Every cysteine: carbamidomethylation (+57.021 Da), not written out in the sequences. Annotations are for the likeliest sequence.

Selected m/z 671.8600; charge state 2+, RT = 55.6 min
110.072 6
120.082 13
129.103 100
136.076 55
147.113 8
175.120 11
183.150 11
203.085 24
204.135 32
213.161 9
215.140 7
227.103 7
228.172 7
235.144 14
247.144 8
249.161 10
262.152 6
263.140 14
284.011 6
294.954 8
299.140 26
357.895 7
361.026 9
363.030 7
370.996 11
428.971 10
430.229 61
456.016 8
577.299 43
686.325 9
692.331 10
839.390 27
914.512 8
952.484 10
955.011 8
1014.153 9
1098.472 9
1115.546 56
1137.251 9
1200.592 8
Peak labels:
| m/z | ion |
|---|---|
| 147.113 | y1 +K |
| 204.135 | y2 +G |
| 430.229 | y4 +PE |
| 577.299 | y5 +F |
| 692.331 | y6 +D |
| 839.390 | y7 +F |
| 952.484 | y8 +L |
| 1115.546 | y9 +Y |
| 228.172 | b2 +KV |
| 129.103 | y1-H2O |
| 227.103 | int(PE) |
| 235.144 | int(VY-CO) |
| 263.140 | int(VY) |
| 120.082 | F immonium |
| 136.076 | Y immonium |
Possible identities:
#1 KVYLFDFPEGK [99%]
Modified residues: none | Chemical formula: C66H95N13O17 | Error: +6.4 ppm | Share of listed intensity explained: 65% | Bonds covered: 8 of 10 | Precursor neutral mass: 1341.705 Da

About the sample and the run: Species of origin: Homo sapiens. The technique used to fragment the peptides was HCD.